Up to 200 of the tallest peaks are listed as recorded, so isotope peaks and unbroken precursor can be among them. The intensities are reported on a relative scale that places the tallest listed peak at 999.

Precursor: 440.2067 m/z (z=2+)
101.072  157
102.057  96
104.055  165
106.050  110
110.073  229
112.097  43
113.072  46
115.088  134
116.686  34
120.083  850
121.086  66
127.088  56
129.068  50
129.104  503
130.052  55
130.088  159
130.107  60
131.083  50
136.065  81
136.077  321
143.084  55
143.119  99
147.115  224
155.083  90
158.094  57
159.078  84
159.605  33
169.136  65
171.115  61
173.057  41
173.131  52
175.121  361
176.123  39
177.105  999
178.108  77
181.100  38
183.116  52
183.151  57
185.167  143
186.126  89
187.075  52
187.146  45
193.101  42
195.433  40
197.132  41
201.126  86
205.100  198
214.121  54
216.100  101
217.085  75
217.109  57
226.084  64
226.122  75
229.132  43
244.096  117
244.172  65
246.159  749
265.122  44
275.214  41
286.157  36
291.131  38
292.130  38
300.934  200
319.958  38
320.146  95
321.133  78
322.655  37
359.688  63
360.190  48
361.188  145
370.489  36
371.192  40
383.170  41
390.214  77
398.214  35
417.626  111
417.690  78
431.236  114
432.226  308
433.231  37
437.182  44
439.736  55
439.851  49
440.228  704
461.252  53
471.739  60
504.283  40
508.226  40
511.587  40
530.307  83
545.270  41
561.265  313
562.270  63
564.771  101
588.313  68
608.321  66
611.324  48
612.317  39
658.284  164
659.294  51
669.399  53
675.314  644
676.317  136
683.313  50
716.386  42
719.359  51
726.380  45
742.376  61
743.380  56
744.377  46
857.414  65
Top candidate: GFNEADAR - 99%
Elemental formula: C36H54N12O14; Explained intensity: 45%; Backbone bonds with an ion: 6 of 7; Observed mass: 878.399 Da
Peaks accounted for:
immonium E 102.057
immonium F 120.083
immonium F isotope 121.086
y1-NH3 158.094
internal AD-CO 159.078
y1 175.121
y1 isotope 176.123
a2 177.105
a2 isotope 178.108
internal AD 187.075
b2 205.100
internal NE-CO 216.100
internal NE-H2O 226.084
y2-NH3 229.132
internal NE 244.096
y2 246.159
y3 361.188
y4 432.226
y4 isotope 433.231
y5 561.265
y5 isotope 562.270
y6-NH3 658.284
y6-NH3 isotope 659.294
y6 675.314
y6 isotope 676.317

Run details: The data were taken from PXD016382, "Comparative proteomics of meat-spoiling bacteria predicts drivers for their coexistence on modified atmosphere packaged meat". Protein digestion was performed with trypsin. The instrument was Q Exactive HF-X, and the fragmentation method was HCD.